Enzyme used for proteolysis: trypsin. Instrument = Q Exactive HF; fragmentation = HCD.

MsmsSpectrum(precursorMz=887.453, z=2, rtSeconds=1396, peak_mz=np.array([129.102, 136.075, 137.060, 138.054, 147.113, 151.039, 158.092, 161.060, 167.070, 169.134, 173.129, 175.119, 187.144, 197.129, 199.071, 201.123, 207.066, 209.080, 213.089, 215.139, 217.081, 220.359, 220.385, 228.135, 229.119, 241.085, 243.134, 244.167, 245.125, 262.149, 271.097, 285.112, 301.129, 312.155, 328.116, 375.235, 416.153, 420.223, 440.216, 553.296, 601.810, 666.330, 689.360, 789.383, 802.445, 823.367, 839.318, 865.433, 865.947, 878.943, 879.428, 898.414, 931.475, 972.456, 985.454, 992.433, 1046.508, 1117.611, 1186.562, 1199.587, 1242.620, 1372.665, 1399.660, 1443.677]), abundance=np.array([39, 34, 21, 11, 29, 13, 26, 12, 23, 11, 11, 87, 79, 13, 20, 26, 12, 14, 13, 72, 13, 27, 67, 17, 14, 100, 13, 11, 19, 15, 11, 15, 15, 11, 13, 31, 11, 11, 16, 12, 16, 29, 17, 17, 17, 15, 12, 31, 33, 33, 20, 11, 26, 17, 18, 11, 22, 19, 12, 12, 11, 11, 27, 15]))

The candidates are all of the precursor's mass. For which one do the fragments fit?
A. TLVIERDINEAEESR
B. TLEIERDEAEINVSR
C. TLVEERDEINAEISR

C - TLVEERDEINAEISR. The b and y ion matches total 3 for A, 4 for B and 13 for C.

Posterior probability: 99%
What each peak is:
- y1-NH3, 158.092
- y1, 175.119
- a2, 187.144
- b2-H2O, 197.129
- b2, 215.139
- y2-NH3, 245.125
- y2, 262.149
- y3, 375.235
- y10^2+, 601.810
- y11^2+, 666.330
- y6, 689.360
- y7, 802.445
- prec-NH3^2+, 878.943
- y8, 931.475
- b8, 972.456
- y9, 1046.508
- b10, 1199.587
- b12, 1399.660
- y12-NH3, 1443.677